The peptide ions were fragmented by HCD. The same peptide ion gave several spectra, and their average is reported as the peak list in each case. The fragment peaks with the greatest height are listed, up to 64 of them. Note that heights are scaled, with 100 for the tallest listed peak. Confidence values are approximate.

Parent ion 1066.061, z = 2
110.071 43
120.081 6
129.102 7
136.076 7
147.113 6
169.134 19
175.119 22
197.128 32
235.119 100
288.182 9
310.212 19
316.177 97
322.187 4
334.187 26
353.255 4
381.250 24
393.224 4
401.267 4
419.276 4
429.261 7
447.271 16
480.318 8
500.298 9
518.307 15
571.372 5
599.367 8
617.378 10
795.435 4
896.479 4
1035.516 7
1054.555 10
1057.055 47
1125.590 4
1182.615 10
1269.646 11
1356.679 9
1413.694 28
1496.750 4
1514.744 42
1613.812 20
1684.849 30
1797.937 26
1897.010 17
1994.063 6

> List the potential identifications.
HPVIAVTGSSGAGTTTTSLAFR
Chance of being right: 99%
Alternatives: none

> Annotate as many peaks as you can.
imm H (110.071) | imm F (120.081) | int. PV-CO (169.134) | y1 (175.119) | int. PV (197.128) | b2 (235.119) | int. PVI (310.212) | b3-H2O (316.177) | y2 (322.187) | b3 (334.187) | int. PVIA (381.250) | y3 (393.224) | a4 (419.276) | b4-H2O (429.261) | b4 (447.271) | int. PVIAV (480.318) | b5-H2O (500.298) | b5 (518.307) | b6-H2O (599.367) | b6 (617.378) | y7 (795.435) | y8 (896.479) | y10 (1054.555) | p-H2O++ (1057.055) | y11 (1125.590) | y12 (1182.615) | y13 (1269.646) | y14 (1356.679) | y15 (1413.694) | y16 (1514.744) | y17 (1613.812) | y18 (1684.849) | y19 (1797.937) | y20 (1897.010) | y21 (1994.063)

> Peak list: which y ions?
y1, y2, y3, y7, y8, y10, y11, y12, y13, y14, y15, y16, y17, y18, y19, y20 and y21.